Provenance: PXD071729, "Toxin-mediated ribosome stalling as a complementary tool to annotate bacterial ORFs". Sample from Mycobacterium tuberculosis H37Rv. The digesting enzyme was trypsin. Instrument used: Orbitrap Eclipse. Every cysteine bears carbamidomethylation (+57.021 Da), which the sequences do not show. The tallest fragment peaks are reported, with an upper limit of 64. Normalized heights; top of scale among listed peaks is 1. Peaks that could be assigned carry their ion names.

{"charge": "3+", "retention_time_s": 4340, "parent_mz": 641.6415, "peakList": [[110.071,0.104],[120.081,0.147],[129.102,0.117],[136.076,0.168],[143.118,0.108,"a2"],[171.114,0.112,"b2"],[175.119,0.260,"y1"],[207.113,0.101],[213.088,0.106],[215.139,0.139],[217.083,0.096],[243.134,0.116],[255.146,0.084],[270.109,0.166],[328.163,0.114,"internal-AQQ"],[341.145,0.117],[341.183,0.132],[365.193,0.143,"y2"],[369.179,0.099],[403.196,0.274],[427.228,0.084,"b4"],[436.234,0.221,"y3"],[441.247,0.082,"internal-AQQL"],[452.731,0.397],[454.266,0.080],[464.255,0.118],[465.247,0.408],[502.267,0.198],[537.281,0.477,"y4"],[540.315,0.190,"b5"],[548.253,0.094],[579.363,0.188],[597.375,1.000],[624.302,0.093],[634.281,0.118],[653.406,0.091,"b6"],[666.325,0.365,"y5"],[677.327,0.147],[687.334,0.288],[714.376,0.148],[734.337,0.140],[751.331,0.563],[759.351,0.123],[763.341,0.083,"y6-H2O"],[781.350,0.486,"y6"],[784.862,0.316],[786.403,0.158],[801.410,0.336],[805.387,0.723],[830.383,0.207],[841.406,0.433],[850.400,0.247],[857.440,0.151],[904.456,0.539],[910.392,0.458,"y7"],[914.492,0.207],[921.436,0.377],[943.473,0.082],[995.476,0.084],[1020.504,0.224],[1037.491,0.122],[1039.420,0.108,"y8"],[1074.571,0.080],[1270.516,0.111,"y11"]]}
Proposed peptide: VAQQLLSGSEEDETAW(kyn)R
Confidence: fairly high
Error: +0.5 ppm
Cleavages seen: 12 of 16
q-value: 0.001
Order taken from the database: V1-A2, S7-S9